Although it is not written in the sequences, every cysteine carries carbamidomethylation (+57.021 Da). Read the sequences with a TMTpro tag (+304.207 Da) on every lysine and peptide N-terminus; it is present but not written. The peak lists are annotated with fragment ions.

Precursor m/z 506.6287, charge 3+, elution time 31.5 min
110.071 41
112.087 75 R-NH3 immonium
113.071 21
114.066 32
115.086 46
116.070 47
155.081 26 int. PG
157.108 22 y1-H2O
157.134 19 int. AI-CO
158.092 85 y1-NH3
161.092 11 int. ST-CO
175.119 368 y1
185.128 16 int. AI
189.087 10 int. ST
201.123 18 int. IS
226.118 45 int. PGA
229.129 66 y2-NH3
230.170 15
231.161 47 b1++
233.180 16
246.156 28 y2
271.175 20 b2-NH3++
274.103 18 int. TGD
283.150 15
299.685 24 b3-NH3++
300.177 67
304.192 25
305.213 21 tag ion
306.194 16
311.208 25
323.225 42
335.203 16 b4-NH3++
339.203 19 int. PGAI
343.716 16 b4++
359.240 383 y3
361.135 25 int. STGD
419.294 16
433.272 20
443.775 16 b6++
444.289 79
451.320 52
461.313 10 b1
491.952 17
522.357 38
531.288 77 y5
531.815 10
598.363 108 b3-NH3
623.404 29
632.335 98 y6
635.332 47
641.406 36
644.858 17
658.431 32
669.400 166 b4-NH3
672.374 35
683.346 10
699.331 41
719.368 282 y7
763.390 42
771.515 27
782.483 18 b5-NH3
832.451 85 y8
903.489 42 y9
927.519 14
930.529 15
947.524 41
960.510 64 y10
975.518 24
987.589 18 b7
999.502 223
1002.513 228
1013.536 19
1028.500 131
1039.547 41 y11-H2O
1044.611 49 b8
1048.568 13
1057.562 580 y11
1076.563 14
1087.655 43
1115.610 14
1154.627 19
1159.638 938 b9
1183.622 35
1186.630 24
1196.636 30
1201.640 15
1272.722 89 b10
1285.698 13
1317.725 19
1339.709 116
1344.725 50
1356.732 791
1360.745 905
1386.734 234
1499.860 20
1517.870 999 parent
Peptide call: RPGAISTGDIAR 99%
Elemental formula: C58[13C]7H113N19[15N]2O20 | Theoretical neutral mass: 1516.8646 Da | Precursor error: -0.2 ppm | Intensity explained: 56% | Bonds covered: 11 of 11 | Observed mass: 1516.864 Da | Order not fixed by the main ion series: none

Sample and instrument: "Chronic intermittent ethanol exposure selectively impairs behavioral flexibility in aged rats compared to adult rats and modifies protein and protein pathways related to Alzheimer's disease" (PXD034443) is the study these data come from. Sample: Rattus norvegicus. The sample: material: hippocampus; time: aged (70 weeks old at start); tmt mix: ethanol gavage and water gavage rats; fraction: 23. Digestion was done with trypsin. MS/MS acquired on Q Exactive HF.